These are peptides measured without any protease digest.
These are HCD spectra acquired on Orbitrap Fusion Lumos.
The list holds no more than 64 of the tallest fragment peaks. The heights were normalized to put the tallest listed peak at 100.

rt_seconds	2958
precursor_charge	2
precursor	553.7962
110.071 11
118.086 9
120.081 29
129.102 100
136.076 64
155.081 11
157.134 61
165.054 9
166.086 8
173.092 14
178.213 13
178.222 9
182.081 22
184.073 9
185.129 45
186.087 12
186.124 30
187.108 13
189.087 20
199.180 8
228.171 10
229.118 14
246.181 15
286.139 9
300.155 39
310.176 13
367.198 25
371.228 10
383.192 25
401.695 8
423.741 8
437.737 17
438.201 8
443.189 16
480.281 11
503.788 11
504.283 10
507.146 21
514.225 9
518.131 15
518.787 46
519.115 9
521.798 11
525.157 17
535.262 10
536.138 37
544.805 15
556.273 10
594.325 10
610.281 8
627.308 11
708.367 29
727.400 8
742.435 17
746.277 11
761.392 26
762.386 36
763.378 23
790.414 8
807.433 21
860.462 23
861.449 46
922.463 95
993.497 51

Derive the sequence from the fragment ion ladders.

The 2+ precursor at m/z 553.7962 corresponds to a neutral mass of 1105.578 Da.

Reading from the C-terminal end, the y series starts at water plus a proton (19.018):
y1 182.081: +163.063 = Y
y2 310.176: +128.095 = K
y3 367.198: +57.022 = G
y4 480.281: +113.083 = L/I
y5 594.325: +114.044 = N
y6 708.367: +114.042 = N
y7 807.433: +99.066 = V
y8 922.463: +115.030 = D
y9 993.497: +71.034 = A
From the final y ion to the whole peptide (MH+): 113.09 = L/I

b ladder as read from the N-terminus, with a proton (1.007) as the base:
b2 185.129: +184.122 = possibly A + L/I (order not shown)
b3 300.155: +115.026 = D
b ion 627.308: +327.153 = unidentified residues

The peptide in the match is LADVNNIGKY, at 1105.577 Da by calculation. Caveat: nothing in these steps tells L from I.

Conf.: 99%
What each peak is: immonium Y = 136.076, a2 = 157.134, y1 = 182.081, b2 = 185.129, int. ADV = 286.139, b3 = 300.155, y2 = 310.176, y3 = 367.198, int. DVNN = 443.189, y4 = 480.281, y5 = 594.325, b6-NH3 = 610.281, b6 = 627.308, y6 = 708.367, y7-NH3 = 790.414, y7 = 807.433, y8 = 922.463, y9 = 993.497